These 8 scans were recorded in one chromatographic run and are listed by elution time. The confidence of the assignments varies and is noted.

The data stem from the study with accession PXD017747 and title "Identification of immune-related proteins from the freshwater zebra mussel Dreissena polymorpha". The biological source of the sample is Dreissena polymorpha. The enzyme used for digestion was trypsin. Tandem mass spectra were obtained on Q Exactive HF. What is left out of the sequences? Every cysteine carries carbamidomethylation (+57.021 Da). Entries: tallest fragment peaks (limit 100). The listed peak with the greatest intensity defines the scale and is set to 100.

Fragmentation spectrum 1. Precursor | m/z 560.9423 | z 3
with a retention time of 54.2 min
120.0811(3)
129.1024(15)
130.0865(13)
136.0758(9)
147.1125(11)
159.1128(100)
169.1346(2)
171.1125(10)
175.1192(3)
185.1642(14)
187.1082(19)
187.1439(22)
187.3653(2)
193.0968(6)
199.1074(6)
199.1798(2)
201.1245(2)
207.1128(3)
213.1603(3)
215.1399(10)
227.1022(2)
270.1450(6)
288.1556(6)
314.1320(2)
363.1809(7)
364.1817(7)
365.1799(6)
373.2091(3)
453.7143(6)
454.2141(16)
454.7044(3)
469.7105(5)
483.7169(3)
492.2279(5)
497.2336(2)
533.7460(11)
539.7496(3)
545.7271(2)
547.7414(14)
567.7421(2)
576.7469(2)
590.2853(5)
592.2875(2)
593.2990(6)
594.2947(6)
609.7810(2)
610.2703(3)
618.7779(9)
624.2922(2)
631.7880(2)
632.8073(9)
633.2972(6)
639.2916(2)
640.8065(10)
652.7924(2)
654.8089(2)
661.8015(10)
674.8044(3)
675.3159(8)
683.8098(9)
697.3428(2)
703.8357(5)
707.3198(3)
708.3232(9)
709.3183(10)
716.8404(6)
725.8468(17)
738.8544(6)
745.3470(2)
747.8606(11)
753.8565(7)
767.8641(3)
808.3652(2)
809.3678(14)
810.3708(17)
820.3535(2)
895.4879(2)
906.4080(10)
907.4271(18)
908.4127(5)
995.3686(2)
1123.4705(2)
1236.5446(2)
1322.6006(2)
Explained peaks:
- 129.1024: y1-H2O
- 130.0865: y1-NH3
- 147.1125: y1
- 159.1128: a2
- 187.1082: b2
- 270.1450: b3-H2O
- 288.1556: b3
- 373.2091: y3
- 631.7880: y11-H2O++
- 640.8065: y11++
- 697.3428: y12++
- 738.8544: y13-H2O++
- 747.8606: y13++
Leading candidate: SVTLLGENNQITPEK, carrying a potassium ion in place of a proton (+37.956 Da) at an undetermined site (low, 40%) or something unlisted (low, 60%)
Observed mass: 1679.805 Da

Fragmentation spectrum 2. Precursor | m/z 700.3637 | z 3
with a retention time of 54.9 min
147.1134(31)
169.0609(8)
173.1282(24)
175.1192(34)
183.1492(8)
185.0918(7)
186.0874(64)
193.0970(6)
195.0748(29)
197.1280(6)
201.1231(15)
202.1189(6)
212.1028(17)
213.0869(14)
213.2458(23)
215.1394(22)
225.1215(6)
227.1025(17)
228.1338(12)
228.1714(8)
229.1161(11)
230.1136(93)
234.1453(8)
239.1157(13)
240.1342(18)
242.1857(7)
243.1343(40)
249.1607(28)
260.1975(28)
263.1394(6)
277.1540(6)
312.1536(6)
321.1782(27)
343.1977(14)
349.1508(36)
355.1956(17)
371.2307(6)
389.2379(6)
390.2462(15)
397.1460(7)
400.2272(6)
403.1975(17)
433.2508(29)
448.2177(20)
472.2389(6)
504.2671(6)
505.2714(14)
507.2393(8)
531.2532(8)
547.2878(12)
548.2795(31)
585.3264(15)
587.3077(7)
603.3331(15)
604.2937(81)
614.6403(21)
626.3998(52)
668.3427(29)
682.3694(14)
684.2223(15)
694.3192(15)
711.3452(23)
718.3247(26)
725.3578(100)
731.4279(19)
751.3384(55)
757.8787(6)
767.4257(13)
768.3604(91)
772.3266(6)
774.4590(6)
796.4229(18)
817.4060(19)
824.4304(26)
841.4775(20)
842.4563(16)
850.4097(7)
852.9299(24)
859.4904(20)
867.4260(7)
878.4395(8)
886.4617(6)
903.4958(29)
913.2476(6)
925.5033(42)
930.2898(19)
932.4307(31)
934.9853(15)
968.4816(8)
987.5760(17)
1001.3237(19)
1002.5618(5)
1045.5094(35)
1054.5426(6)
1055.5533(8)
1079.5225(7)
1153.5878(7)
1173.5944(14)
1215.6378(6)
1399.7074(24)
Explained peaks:
- 169.0609: b2-NH3
- 175.1192: y1
- 186.0874: b2
- 349.1508: b3
- 433.2508: y3
- 448.2177: b4
- 531.2532: y4-NH3
- 547.2878: b5
- 548.2795: y4
- 694.3192: y5-NH3
- 711.3452: y5
- 751.3384: y6-NH3
- 768.3604: y6
- 774.4590: b7
- 850.4097: y7-NH3
- 867.4260: y7
- 886.4617: b8-NH3
- 903.4958: b8
- 968.4816: y8
- 1002.5618: b9
- 1079.5225: y9-H2O
- 1215.6378: b11-NH3
Leading candidate: ANYVVKVEVETVGYDSK[+43.0058]R (fairly high, 90%)
Elemental formula: C92H147N25O31 | Calculated monoisotopic mass: 2098.0695 Da | Precursor mass error: -0.1 ppm | Intensity explained: 26% | Observed mass: 2098.069 Da

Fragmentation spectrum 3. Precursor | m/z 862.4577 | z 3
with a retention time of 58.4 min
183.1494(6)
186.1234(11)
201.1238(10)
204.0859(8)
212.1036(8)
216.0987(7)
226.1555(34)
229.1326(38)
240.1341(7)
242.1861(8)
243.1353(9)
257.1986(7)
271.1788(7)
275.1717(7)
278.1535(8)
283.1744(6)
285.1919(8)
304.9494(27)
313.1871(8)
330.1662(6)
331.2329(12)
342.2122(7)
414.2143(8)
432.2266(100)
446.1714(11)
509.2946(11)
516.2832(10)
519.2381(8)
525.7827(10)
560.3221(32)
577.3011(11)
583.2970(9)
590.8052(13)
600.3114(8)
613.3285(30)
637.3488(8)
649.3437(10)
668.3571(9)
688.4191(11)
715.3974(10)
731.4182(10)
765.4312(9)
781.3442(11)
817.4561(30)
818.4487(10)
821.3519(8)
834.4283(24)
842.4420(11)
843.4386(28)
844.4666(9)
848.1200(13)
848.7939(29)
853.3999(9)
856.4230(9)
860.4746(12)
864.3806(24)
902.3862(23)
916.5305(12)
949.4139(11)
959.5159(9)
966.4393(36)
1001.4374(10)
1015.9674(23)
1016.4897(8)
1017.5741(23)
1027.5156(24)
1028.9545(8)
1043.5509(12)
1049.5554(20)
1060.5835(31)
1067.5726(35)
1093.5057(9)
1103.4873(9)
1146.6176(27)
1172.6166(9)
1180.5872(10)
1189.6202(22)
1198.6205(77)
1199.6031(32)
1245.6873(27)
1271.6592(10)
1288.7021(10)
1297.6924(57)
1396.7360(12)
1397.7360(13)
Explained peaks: nothing assigned
Leading candidate: no peptide assigned
Observed mass: 2584.351 Da

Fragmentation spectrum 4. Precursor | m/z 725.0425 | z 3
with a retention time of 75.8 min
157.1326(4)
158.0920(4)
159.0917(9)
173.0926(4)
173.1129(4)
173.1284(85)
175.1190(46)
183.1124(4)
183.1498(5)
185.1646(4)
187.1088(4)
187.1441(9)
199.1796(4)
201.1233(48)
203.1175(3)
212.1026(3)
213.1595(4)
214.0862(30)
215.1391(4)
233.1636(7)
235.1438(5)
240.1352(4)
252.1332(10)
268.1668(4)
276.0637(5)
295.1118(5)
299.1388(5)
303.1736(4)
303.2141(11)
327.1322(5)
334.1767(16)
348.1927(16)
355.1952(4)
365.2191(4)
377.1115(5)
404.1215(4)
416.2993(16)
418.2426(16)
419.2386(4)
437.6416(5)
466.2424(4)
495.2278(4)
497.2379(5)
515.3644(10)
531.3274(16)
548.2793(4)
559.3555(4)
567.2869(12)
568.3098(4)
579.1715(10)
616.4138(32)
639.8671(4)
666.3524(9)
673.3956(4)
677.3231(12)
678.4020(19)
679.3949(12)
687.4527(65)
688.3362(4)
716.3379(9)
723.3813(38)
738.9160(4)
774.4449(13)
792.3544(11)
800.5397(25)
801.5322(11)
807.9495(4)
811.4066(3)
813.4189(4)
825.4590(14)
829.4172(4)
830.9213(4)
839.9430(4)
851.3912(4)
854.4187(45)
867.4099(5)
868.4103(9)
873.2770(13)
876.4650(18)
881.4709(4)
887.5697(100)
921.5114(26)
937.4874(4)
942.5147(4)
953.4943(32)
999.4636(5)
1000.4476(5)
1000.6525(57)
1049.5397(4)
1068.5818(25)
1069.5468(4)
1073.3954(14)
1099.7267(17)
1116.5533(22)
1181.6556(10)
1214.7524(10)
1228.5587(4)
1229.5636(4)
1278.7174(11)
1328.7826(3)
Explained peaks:
- 158.0920: y1-NH3
- 173.1284: a2
- 175.1190: y1
- 183.1124: b2-H2O
- 201.1233: b2
- 303.2141: y2
- 348.1927: b3
- 416.2993: y3
- 495.2278: b4
- 515.3644: y4
- 616.4138: y5
- 687.4527: y6
- 800.5397: y7
- 887.5697: y8
Leading candidate: SLFM[+15.9949]SDMN[+0.9840]DVKSIATVIKR via the M+1 peak (medium, 75%) or SLFM[+15.9949]SDMNDVKSIATVIKR via the M+2 peak (very low, 15%) or something unlisted (very low, 10%)
Either deamidation, or the instrument picked a heavier isotope.
Observed mass: 2172.106 Da (M+1 peak)

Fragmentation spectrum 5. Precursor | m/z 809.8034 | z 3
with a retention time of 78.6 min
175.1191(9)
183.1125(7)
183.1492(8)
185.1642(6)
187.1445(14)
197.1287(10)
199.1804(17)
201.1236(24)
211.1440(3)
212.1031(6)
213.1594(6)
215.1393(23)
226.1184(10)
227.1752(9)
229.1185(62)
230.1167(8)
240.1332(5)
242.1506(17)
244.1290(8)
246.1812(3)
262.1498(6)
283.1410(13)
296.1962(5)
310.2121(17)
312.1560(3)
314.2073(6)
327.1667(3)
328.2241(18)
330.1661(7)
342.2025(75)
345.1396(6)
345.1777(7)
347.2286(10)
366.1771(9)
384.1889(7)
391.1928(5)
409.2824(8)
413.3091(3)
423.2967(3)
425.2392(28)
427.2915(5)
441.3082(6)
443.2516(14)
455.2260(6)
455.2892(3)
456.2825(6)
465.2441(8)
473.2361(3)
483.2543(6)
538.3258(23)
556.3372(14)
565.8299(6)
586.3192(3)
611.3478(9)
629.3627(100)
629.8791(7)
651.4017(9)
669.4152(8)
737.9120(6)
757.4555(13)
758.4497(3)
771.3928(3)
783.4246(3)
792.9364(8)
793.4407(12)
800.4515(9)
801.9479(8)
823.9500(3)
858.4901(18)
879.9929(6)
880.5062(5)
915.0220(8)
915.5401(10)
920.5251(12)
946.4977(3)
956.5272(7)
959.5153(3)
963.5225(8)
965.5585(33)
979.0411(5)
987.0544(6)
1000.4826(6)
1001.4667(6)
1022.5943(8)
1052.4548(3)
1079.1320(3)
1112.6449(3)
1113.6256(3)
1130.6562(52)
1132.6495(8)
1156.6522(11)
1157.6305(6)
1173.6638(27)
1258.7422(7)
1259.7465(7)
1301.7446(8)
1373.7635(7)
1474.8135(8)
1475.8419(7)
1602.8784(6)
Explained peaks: nothing assigned
Leading candidate: not identified
Observed mass: 2426.388 Da

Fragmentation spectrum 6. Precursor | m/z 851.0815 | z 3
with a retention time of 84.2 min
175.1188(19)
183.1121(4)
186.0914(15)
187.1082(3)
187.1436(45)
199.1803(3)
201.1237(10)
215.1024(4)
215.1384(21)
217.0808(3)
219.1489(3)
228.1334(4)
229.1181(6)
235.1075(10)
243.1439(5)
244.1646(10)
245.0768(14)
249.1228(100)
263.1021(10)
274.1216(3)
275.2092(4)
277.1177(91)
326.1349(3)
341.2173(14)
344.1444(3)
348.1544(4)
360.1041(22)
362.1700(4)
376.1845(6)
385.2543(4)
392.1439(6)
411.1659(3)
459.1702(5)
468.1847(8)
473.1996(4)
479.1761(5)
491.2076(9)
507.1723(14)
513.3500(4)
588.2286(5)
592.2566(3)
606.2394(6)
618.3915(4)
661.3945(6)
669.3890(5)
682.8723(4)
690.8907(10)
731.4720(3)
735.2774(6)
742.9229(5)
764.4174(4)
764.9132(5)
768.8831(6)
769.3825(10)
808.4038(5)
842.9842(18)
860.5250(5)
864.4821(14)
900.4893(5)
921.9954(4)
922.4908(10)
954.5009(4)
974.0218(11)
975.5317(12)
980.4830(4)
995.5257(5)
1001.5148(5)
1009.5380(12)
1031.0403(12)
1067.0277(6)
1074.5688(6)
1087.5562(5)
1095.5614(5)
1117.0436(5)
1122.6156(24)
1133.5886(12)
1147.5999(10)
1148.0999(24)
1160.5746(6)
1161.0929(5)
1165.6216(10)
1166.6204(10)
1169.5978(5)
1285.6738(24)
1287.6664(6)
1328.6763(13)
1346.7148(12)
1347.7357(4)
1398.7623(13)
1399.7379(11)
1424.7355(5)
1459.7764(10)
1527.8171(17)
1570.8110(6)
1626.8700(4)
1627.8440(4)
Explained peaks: nothing assigned
Leading candidate: no peptide assigned
Observed mass: 2550.223 Da

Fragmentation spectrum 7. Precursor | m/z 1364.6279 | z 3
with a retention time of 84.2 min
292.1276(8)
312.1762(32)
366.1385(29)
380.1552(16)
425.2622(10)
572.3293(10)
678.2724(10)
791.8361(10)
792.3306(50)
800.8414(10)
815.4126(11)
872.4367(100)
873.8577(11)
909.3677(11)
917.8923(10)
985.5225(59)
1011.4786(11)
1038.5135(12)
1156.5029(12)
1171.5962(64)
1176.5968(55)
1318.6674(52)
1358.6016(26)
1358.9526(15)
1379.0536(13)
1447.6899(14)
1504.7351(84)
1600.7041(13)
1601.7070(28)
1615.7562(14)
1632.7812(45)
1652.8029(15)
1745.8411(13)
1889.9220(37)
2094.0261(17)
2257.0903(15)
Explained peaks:
- 292.1276: internal-AYG
- 312.1762: y2
- 425.2622: y3
- 572.3293: y4
- 678.2724: b11-NH3++
- 791.8361: b13-H2O++
- 792.3306: b13-NH3++
- 800.8414: b13++
- 815.4126: y6
- 872.4367: y7
- 873.8577: b14-NH3++
- 909.3677: b15-NH3++
- 917.8923: b15++
- 985.5225: y8
- 1038.5135: y18-H2O++
- 1171.5962: y9
- 1318.6674: y10
- 1358.6016: prec-NH3+++
- 1447.6899: y11
- 1504.7351: y12
- 1601.7070: b27-NH3++
- 1615.7562: y13-NH3
- 1632.7812: y13
- 1889.9220: y16
- 2094.0261: y18
- 2257.0903: y19
Leading candidate: QDGSEDFNRHWIDYAYGFGSLQGEFWLGNEFIHR via the M+1 peak (fairly high, 90%)
Elemental formula: C188H252N50O55 | Calculated monoisotopic mass: 4089.8459 Da | Intensity explained: 80% | Observed mass: 4090.862 Da (M+1 peak)

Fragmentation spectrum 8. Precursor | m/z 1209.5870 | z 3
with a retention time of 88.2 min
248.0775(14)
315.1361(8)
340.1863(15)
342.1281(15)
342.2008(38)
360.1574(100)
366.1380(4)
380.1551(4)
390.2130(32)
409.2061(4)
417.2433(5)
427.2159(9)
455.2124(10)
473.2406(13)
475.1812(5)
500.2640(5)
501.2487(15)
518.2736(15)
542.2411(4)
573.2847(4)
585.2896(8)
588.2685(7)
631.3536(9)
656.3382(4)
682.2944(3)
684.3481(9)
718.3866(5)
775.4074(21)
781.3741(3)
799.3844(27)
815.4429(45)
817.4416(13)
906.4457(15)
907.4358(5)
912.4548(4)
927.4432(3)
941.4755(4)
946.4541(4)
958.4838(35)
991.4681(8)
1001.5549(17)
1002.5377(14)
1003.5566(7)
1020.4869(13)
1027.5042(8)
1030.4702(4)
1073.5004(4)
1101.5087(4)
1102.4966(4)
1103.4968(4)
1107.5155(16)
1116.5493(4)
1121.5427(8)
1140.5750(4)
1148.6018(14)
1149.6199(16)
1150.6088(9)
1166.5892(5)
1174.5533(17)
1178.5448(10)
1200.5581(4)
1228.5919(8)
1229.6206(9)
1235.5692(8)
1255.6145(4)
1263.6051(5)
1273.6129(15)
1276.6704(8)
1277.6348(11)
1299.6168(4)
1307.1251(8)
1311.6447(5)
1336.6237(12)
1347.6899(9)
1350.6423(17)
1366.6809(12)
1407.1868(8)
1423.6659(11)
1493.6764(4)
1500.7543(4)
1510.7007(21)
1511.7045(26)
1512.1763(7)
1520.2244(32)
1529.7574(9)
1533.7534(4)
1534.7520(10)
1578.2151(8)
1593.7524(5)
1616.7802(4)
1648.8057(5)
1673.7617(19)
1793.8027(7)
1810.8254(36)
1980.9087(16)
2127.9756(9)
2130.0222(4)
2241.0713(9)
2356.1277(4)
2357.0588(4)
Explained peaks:
- 340.1863: internal-PEL
- 342.1281: internal-DPE
- 342.2008: internal-LLD
- 360.1574: b3
- 390.2130: y3
- 427.2159: internal-PELS
- 455.2124: internal-LDPE
- 473.2406: b4
- 500.2640: y4-H2O
- 501.2487: y4-NH3
- 518.2736: y4
- 585.2896: internal-PELSSA
- 588.2685: b5
- 631.3536: y5
- 718.3866: y6
- 775.4074: y7
- 906.4457: y8
- 927.4432: b8
- 1020.4869: y9
- 1101.5087: b10
- 1107.5155: y10
- 1178.5448: y21++
- 1235.5692: y11
- 1263.6051: y23++
- 1307.1251: y24++
- 1336.6237: y12
- 1350.6423: y25++
- 1407.1868: y26++
- 1423.6659: y13
- 1493.6764: y14-NH3
- 1510.7007: y14
- 1511.7045: y28-NH3++
- 1520.2244: y28++
- 1673.7617: y15
- 1793.8027: y16-NH3
- 1810.8254: y16
- 1980.9087: y18
- 2127.9756: y19
- 2241.0713: y20
- 2356.1277: y21
Leading candidate: DMLLDPELSSAVDIFGIHYSSTQSNMGSLQWGK (fairly high, 90%)
Elemental formula: C159H244N40O53S2 | Calculated monoisotopic mass: 3625.7069 Da | Precursor mass error: +8.9 ppm | Intensity explained: 56% | Observed mass: 3625.739 Da